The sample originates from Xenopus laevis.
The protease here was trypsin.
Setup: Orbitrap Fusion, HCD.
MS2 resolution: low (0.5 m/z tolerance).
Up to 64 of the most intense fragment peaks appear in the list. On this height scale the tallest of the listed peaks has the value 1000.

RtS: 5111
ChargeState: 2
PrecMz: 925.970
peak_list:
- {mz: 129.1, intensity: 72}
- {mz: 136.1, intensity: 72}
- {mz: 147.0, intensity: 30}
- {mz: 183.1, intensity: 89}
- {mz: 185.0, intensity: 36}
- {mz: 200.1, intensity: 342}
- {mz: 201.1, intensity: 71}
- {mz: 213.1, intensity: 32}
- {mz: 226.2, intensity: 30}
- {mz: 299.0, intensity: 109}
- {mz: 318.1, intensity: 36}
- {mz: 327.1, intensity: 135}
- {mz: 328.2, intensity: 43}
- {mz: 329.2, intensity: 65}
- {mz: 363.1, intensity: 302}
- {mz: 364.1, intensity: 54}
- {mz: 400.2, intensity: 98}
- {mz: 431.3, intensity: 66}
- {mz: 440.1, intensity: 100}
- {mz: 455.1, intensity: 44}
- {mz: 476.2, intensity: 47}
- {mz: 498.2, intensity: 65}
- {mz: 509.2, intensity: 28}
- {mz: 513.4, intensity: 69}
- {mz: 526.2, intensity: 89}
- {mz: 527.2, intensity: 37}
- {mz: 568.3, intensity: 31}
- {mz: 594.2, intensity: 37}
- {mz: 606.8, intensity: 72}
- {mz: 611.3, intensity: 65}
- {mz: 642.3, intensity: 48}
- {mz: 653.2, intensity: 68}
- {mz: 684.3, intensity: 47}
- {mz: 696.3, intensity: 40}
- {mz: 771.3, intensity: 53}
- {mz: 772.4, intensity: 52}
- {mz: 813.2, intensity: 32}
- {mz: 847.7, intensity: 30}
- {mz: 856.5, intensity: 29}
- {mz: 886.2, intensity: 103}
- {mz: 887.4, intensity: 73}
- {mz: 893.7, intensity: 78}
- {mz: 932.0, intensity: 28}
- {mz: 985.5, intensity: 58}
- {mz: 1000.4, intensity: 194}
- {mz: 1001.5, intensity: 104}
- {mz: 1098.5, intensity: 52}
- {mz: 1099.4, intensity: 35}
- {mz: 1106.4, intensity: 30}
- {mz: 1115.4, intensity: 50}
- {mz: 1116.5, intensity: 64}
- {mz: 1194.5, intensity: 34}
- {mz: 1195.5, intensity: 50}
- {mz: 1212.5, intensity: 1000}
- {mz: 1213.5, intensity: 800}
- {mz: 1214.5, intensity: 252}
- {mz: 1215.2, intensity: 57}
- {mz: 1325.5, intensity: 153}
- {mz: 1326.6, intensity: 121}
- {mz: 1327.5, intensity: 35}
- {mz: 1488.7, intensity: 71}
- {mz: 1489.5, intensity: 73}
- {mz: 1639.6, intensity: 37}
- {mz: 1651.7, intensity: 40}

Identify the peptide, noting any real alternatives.
#1 AQYYLPDGSTIEIGPAR (confidence 0.99)

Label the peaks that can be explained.
y4 = 400.2, y5 = 513.4, y6 = 642.3, y8 = 856.5, y10 = 1000.4, y11 = 1115.4, y12 = 1212.5, y12^2+ = 606.8, y13 = 1325.5, y14 = 1488.7, y15 = 1651.7, b2 = 200.1, b3 = 363.1, b4 = 526.2, y11-NH3 = 1098.5, y12-H2O = 1194.5, y12-NH3 = 1195.5, b2-NH3 = 183.1, b4-NH3 = 509.2, a4 = 498.2, a5 = 611.3, imm. Y = 136.1, b3 M+1 = 364.1, b4 M+1 = 527.2, y10 M+1 = 1001.5, y11-NH3 M+1 = 1099.4, y12 M+1 = 1213.5, y13 M+1 = 1326.6, y14 M+1 = 1489.5